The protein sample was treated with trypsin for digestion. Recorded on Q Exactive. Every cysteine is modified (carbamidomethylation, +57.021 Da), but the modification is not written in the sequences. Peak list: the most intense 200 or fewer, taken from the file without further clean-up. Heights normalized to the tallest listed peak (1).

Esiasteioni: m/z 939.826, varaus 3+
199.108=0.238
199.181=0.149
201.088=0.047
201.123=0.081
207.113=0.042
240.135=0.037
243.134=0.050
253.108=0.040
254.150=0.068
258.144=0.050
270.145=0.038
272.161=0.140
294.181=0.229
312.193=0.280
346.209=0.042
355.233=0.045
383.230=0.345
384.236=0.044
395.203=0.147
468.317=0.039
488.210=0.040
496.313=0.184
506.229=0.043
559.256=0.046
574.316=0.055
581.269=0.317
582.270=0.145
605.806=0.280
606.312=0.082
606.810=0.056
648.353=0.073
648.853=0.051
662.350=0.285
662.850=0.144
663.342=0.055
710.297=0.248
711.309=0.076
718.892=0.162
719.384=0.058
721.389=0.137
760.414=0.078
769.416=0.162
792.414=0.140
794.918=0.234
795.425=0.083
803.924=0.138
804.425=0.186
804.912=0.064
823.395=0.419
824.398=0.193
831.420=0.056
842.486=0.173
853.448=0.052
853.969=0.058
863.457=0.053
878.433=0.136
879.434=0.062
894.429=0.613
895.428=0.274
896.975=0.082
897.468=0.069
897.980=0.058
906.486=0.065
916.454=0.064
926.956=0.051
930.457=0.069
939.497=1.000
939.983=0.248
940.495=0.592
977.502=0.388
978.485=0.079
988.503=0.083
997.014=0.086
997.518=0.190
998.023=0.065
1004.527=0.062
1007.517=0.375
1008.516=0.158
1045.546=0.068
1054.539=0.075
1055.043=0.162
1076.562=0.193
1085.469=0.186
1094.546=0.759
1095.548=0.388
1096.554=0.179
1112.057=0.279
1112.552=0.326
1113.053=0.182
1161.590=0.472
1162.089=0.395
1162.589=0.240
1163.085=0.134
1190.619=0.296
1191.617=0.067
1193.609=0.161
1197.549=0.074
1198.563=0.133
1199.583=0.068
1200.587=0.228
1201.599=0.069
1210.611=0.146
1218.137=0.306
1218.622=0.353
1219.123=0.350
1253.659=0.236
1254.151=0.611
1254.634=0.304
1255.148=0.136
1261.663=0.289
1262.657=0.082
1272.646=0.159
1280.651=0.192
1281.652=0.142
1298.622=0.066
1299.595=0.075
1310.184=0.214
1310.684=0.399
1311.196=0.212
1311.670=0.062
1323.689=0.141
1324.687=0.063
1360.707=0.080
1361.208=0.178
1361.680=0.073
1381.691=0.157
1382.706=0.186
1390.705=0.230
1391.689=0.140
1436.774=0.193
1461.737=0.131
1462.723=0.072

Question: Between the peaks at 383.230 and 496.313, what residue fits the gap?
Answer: The gap comes to 113.083. The residue that fits is leucine or isoleucine (L/I), residue mass 113.084.

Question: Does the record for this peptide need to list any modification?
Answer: Nope.

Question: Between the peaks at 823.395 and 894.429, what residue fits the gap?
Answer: The spacing of 71.034 matches alanine (A), whose residue mass is 71.037.

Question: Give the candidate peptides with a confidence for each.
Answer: PTIALVDDDRNILTSVSIALEGEGYR
How sure: confident, 99%

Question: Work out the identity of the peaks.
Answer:
b2: 199.108
internal SI: 201.123
internal LE: 243.134
internal SIA-H2O: 254.150
internal SIA: 272.161
b3-H2O: 294.181
b3: 312.193
a4: 355.233
b4: 383.230
internal RNI: 384.236
y3: 395.203
a5: 468.317
b5: 496.313
y4-H2O: 506.229
y5: 581.269
y5 isotope: 582.270
b11 2+: 605.806
b11 2+ isotope: 606.312
b11 2+ 2nd isotope: 606.810
b12 2+: 662.350
b12 2+ isotope: 662.850
b13 2+: 718.892
b14-H2O 2+: 760.414
b14 2+: 769.416
b15-H2O 2+: 803.924
y15 2+: 804.425
y7: 823.395
y7 isotope: 824.398
b16-H2O 2+: 853.448
y8: 894.429
y8 isotope: 895.428
b17-H2O 2+: 896.975
y18-NH3 2+: 988.503
y18 2+: 997.014
y18 2+ isotope: 997.518
y18 2+ 2nd isotope: 998.023
y9: 1007.517
y9 isotope: 1008.516
y19-H2O 2+: 1045.546
y19 2+: 1054.539
y19 2+ isotope: 1055.043
y10: 1094.546
y10 isotope: 1095.548
y10 2nd isotope: 1096.554
y20 2+: 1112.057
y20 2+ isotope: 1112.552
y20 2+ 2nd isotope: 1113.053
y21 2+: 1161.590
y21 2+ isotope: 1162.089
y21 2+ 2nd isotope: 1162.589
y21 2+ 3rd isotope: 1163.085
y11: 1193.609
b11: 1210.611
y22 2+: 1218.137
y23 2+: 1253.659
y23 2+ isotope: 1254.151
y12: 1280.651
y12 isotope: 1281.652
y24 2+: 1310.184
y24 2+ isotope: 1310.684
y24 2+ 2nd isotope: 1311.196
b12: 1323.689
b12 isotope: 1324.687
y25 2+: 1360.707
y25 2+ isotope: 1361.208
y13: 1381.691
y13 isotope: 1382.706
b13: 1436.774